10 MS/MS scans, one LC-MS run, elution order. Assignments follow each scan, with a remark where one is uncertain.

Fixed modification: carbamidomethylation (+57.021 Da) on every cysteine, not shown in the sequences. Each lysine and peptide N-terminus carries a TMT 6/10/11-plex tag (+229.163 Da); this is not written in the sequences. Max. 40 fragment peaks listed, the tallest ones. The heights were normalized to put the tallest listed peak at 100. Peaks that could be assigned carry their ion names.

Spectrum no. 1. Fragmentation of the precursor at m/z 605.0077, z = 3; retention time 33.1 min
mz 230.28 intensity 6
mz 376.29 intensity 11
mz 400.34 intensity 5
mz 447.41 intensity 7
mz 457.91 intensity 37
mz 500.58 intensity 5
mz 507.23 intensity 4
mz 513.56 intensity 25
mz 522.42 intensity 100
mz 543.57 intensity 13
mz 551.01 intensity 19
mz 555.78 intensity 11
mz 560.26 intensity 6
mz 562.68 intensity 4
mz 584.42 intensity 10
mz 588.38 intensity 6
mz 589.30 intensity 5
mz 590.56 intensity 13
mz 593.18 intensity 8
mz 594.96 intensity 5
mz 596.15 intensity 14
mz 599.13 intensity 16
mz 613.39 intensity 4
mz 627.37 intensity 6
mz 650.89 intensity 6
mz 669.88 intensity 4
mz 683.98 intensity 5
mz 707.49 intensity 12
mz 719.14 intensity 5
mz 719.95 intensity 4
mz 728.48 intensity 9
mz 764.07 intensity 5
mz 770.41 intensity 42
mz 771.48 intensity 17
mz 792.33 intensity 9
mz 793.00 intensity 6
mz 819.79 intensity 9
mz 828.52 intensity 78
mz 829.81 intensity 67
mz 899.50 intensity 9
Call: unidentified

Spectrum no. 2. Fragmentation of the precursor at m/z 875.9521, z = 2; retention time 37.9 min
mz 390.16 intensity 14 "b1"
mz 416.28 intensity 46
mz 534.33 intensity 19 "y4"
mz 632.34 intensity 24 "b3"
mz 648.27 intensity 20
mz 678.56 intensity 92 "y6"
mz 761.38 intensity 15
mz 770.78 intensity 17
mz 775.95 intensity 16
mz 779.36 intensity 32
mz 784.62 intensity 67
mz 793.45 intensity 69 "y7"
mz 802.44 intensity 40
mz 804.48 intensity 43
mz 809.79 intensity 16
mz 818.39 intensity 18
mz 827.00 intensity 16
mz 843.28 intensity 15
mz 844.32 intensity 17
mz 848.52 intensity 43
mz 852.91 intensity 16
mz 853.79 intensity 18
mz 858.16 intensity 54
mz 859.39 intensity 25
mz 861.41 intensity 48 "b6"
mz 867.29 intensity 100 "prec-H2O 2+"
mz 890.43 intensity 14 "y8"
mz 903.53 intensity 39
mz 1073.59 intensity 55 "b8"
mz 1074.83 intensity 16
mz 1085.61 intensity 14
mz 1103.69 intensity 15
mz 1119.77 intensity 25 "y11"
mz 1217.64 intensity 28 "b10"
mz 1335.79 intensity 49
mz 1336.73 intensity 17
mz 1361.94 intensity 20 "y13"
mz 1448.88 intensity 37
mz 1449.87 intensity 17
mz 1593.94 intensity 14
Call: CIETGAPDGSFLVR
Posterior probability: 80%

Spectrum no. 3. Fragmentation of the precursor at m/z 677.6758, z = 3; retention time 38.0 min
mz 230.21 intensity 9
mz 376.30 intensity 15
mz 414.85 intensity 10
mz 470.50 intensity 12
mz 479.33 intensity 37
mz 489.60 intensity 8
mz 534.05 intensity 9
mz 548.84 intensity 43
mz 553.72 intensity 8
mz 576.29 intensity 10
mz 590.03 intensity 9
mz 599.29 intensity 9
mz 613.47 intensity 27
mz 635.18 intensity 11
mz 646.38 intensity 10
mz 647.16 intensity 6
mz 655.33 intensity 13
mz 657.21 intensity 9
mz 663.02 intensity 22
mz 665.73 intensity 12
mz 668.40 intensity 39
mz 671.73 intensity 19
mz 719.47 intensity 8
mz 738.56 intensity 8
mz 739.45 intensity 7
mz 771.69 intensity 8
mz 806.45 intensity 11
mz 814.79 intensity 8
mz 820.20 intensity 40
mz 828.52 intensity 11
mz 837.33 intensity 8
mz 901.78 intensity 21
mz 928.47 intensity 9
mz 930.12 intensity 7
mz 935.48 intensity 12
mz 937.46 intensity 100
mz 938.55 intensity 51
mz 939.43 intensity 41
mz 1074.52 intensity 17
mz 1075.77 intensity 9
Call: not identified

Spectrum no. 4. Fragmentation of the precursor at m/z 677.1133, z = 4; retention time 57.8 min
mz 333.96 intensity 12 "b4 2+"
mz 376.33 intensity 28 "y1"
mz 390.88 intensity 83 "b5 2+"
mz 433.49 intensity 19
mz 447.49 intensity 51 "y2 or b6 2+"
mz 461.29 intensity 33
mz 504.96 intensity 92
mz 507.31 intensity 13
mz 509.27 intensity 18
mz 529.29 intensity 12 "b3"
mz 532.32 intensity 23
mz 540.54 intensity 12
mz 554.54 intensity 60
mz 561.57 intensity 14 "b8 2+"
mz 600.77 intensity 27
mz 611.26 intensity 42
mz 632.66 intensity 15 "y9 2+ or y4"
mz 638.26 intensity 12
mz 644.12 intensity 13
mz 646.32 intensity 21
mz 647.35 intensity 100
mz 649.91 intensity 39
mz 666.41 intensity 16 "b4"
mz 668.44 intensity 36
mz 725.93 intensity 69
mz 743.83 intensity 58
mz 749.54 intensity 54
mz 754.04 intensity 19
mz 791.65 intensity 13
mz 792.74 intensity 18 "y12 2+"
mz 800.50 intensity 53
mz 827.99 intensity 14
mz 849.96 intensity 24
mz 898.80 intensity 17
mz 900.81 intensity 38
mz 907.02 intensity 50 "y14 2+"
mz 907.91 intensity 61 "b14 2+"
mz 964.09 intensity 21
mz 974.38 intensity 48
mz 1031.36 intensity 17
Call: LGEHNIEVLEGNEQFINAAK with a sodium ion in place of a proton (+21.982 Da); the site is not settled
Posterior probability: 40%

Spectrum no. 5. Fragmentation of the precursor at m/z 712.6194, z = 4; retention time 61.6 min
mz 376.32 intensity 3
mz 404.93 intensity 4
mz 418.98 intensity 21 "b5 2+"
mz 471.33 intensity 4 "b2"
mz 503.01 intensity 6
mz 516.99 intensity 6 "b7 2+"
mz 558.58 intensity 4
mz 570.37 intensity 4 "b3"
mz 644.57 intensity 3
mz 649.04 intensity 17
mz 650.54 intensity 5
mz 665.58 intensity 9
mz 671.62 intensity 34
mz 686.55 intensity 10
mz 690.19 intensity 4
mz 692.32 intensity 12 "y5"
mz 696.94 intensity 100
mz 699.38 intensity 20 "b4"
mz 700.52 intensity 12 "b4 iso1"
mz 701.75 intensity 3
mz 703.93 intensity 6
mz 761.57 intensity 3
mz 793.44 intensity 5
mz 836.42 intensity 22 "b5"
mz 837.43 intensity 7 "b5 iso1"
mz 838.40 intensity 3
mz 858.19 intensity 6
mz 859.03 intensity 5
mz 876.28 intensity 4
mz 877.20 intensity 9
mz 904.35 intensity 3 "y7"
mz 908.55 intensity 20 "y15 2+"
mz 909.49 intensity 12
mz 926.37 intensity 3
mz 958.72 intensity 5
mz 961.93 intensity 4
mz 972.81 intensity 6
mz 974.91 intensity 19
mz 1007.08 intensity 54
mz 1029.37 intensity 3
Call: LQVEHPVTECITGLDLVQEM[+15.9949]IR with a sodium ion in place of a proton (+21.982 Da) (unlocalised)
Posterior probability: 40%

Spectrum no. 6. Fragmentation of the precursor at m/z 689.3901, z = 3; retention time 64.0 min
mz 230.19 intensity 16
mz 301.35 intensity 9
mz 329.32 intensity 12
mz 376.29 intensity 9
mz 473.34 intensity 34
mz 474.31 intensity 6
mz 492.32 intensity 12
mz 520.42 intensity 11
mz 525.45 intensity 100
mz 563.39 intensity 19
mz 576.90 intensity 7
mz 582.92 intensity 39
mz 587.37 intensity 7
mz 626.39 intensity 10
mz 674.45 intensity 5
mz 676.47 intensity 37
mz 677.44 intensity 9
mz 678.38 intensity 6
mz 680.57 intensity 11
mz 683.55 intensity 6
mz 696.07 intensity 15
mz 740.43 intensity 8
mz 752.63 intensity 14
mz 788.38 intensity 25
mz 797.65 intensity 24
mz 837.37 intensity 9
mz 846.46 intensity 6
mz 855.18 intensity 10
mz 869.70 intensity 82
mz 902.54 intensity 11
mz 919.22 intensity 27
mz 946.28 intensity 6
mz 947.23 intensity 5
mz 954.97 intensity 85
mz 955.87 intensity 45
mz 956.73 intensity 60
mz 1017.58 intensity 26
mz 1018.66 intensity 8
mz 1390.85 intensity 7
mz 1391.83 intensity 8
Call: no reliable match

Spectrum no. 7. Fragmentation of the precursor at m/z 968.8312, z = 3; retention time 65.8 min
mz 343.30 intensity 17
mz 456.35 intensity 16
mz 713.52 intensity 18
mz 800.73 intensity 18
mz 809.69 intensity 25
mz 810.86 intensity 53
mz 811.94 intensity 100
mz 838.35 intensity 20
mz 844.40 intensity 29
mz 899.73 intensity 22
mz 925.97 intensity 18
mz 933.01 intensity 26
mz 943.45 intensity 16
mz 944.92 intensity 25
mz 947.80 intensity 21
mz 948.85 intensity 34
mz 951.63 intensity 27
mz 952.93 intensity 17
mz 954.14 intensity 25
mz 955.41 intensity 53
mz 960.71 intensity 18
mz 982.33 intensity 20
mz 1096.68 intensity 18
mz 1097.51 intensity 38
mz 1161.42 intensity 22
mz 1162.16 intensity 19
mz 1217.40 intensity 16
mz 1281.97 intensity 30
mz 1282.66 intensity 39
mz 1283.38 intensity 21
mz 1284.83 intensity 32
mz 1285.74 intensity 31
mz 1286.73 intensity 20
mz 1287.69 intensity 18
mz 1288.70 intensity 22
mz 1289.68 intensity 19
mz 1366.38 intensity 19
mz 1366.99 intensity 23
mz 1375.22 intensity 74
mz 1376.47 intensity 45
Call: unknown

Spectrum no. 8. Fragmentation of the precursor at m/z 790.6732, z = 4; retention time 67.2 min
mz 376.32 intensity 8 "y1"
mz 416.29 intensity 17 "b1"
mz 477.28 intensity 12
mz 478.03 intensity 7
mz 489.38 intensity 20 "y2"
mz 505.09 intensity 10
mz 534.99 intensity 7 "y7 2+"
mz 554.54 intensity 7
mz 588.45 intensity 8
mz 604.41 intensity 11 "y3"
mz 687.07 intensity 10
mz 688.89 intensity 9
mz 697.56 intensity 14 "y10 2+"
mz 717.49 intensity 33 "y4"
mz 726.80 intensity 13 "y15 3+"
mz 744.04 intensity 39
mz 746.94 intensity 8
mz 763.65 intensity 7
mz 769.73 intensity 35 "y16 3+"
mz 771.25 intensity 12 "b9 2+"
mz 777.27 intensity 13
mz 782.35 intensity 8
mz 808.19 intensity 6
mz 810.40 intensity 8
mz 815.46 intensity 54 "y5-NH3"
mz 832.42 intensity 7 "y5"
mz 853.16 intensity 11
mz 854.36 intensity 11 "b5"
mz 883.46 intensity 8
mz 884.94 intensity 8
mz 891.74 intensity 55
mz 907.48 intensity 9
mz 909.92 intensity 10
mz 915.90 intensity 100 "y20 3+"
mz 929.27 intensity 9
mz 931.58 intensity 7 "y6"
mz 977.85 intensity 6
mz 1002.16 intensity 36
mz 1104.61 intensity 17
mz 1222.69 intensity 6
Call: WPPEDEISKPEVPEDVDLDLK, carrying a sodium ion in place of a proton (+21.982 Da) at an undetermined site
Posterior probability: 90%
Taxon: Homo sapiens

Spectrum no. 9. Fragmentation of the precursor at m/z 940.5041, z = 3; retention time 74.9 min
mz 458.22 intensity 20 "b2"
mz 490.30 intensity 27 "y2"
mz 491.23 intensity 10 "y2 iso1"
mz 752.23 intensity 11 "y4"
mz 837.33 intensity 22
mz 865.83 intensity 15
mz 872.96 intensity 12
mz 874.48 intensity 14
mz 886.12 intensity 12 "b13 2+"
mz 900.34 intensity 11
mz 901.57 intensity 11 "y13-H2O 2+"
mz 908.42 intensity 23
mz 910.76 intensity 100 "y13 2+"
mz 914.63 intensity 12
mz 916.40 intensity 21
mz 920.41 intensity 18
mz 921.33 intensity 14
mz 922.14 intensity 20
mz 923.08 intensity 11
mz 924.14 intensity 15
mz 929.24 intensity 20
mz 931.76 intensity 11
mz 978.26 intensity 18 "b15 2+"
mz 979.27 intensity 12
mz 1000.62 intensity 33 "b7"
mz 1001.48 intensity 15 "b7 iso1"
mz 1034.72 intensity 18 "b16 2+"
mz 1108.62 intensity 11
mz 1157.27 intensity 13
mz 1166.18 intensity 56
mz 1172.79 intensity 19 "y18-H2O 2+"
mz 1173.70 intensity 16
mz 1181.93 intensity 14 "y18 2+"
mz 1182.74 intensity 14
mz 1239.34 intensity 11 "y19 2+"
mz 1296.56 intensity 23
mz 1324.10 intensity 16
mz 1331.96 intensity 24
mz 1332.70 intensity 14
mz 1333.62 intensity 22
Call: IDQLEGDHQLIQEALIFDNK, carrying a sodium ion in place of a proton (+21.982 Da) at an undetermined site
Posterior probability: 40%

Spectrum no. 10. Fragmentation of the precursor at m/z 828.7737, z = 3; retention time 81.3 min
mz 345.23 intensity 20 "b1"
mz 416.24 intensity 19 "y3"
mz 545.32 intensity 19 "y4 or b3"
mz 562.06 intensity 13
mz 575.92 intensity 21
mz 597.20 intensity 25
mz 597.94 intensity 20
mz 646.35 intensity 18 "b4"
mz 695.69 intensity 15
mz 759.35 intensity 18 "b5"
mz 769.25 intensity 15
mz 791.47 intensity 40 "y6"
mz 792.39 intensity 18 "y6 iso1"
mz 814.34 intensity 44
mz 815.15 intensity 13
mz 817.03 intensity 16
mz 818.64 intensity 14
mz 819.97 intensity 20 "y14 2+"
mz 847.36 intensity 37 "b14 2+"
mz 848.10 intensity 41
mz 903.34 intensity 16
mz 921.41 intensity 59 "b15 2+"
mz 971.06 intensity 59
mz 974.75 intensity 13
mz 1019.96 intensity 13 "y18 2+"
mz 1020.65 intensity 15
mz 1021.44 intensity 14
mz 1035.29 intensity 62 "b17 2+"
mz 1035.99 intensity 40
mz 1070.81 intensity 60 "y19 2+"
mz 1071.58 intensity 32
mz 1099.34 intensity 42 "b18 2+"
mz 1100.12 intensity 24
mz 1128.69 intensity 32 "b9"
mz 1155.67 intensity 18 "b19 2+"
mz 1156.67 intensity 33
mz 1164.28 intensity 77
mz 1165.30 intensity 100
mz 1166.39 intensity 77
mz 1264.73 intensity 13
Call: DTVTISGPQAPVFEFVEQLR plus a sodium ion in place of a proton (+21.982 Da), site not determined
Posterior probability: 90%
Taxon: Homo sapiens

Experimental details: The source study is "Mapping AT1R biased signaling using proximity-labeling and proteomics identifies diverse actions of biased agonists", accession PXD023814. The sample was taken from Homo sapiens. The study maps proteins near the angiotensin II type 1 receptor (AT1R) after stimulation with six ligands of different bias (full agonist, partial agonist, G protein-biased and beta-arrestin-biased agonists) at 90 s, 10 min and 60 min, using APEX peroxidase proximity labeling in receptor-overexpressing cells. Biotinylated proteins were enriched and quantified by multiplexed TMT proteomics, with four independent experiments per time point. Experimental condition: material: cells (streptavidin-enriched proximity-labeled proteins); genotype: doxycycline-inducible AT1R-APEX overexpression; extract: biotin-streptavidin enrichment; method: TMT multiplexed labeling, Orbitrap. Protease: trypsin. Fragment ions were generated by CID. Fragment masses are of low resolution, good to about 0.5 m/z.